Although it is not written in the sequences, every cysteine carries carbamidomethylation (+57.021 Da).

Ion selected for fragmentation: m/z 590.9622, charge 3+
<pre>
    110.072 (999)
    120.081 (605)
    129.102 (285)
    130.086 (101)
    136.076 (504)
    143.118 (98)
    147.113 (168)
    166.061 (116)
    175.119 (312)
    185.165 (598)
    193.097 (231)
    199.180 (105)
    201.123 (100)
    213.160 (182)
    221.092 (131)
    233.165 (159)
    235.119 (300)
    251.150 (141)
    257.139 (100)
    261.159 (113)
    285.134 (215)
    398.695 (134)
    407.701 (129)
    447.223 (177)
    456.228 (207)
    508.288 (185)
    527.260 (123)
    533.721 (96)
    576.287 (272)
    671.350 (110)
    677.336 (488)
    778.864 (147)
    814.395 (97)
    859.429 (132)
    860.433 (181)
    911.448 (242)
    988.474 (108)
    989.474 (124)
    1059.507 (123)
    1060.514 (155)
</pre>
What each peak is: 110.072 immonium H, 120.081 immonium F, 136.076 immonium Y, 175.119 y1+, 193.097 a2+, 221.092 b2+, 233.165 internal-FL-CO, 235.119 internal-PH, 251.150 internal-LH, 257.139 internal-HF-CO, 261.159 internal-FL, 285.134 internal-HF, 398.695 y7-H2O++, 407.701 y7++, 447.223 y8-H2O++, 456.228 y8++, 527.260 internal-HFLE, 576.287 y5+, 677.336 y6+, 814.395 y7+, 860.433 b7+, 911.448 y8+
Putative peptide: GYLHFLEPHTSGWAR
Posterior probability: 0.90
Chemical formula: C83H115N23O21
Calculated monoisotopic mass: 1769.8638 Da
Error: +0.6 ppm
Bond coverage: 6 of 14
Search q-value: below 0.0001
Species: Homo sapiens

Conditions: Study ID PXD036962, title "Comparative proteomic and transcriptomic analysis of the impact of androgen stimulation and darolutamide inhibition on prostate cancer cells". Organism of origin: Homo sapiens. Sample conditions: strain: VCaP; material: prostate cancer cell line. Proteolysis: trypsin. MS/MS on Q Exactive Plus, fragmentation by HCD.